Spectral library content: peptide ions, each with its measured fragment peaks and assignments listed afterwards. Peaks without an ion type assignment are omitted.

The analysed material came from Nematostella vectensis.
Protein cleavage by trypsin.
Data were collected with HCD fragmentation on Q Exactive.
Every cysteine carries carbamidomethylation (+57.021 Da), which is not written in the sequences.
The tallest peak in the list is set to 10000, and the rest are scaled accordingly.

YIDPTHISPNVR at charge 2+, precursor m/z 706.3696
110.072 1657 = imm. H
136.076 4480 = imm. Y
175.119 1716 = y1
249.160 5097 = a2
277.154 1210 = b2
336.167 719 = internal-PTH
392.181 1437 = b3
411.732 4348 = y7^2
449.251 571 = internal-PTHI
451.191 451 = internal-DPTH
462.254 977 = y8^2
485.283 1870 = y4
501.780 824 = y9-H2O^2
510.783 10000 = y9^2
568.297 4991 = y10^2
572.315 6359 = y5
624.840 944 = y11^2
685.398 4557 = y6
697.370 663 = precursor-H2O^2
699.342 564 = a6
727.337 1111 = b6
822.456 2607 = y7
840.424 1176 = b7
923.506 1009 = y8
1020.557 3644 = y9
1135.584 2067 = y10
How sure: 0.99